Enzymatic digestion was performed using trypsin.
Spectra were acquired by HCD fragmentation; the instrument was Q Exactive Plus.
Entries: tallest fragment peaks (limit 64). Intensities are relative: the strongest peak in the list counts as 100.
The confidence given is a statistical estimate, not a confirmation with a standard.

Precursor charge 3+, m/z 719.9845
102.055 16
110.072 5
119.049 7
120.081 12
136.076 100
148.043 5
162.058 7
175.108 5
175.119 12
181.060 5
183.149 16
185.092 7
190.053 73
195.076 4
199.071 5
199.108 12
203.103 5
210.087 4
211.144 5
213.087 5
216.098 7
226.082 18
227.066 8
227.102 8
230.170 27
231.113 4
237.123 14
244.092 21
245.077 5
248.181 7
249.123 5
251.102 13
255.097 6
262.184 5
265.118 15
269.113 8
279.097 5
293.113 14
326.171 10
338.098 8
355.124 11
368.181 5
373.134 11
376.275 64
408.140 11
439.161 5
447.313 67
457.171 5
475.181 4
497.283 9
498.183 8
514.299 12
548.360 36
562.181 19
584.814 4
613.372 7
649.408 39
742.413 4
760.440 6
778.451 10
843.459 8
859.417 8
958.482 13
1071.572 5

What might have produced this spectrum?
(+42.01)-M(+15.99)ENEFTYEDYETTAK(+229.16) (0.99)

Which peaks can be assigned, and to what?
102.055 immonium E, 120.081 immonium F, 136.076 immonium Y, 162.058 a1, 175.108 internal TT-28, 185.092 internal TT-18, 190.053 b1, 203.103 internal TT, 216.098 internal EN-28, 226.082 internal EN-18, 227.066 internal ED-18, 230.170 tag ion, 231.113 internal FT-18, 237.123 internal TY-28, 244.092 internal EN, 245.077 internal ED, 249.123 internal FT, 251.102 internal DY-28, 255.097 b2-64, 265.118 internal TY, 279.097 internal DY, 293.113 internal YE, 355.124 internal ENE-18, 373.134 internal ENE, 376.275 y1, 408.140 internal YED, 447.313 y2, 498.183 b4-64, 548.360 y3, 562.181 b4, 649.408 y4, 760.440 y5-18, 778.451 y5

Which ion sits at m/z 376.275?
Assignment for m/z 376.275: y1, i.e. the last residue (K), charge 1+.

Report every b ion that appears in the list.
b1 and b4.